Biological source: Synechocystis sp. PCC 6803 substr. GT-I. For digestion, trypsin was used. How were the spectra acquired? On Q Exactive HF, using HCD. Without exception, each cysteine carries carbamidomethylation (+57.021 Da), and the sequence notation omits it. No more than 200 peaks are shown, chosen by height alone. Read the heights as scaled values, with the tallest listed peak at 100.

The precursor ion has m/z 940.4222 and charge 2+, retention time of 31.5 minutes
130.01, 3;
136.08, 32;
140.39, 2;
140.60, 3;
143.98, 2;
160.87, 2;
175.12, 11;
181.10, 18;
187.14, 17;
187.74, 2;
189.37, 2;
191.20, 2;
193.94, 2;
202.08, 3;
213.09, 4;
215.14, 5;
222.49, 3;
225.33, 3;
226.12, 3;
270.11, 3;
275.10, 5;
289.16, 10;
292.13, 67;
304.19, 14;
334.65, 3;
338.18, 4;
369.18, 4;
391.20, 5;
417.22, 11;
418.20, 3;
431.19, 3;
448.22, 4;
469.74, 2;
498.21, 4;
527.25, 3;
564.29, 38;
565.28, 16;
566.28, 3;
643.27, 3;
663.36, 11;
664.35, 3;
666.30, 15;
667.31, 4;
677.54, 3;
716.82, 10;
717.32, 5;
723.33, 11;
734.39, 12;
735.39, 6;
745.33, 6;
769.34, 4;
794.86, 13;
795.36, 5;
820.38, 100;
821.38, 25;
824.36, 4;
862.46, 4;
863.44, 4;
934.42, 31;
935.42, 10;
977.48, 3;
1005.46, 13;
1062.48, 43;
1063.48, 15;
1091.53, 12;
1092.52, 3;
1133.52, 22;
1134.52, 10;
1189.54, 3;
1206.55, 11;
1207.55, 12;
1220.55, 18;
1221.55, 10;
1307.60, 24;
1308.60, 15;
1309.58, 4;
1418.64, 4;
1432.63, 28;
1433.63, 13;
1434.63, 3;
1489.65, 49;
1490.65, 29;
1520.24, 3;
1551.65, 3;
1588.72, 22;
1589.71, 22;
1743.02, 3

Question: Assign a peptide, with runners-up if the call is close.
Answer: YQVGPDSAGANPGPACYR 99%

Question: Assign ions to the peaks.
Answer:
imm. Y	136.08
y1	175.12
int(PD)	213.09
int(GPD)	270.11
b2-NH3	275.10
b2	292.13
y2	338.18
int(VGPD)	369.18
b3	391.20
b4-NH3	431.19
b4	448.22
y3	498.21
b6-NH3	643.27
y5	666.30
y5 iso1	667.31
y14++	716.82
y14++ iso1	717.32
y6	723.33
y15++	745.33
y16++	794.86
y16++ iso1	795.36
y7	820.38
y7 iso1	821.38
y8	934.42
y8 iso1	935.42
y9	1005.46
y10	1062.48
y10 iso1	1063.48
y11	1133.52
y11 iso1	1134.52
y12	1220.55
y12 iso1	1221.55
y14	1432.63
y14 iso1	1433.63
y14 iso2	1434.63
y15	1489.65
y15 iso1	1490.65
y16	1588.72
y16 iso1	1589.71

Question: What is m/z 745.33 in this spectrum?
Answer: The ion observed at m/z 745.33 is y15++. It represents the last 15 residues (GPDSAGANPGPACYR), charge 2+.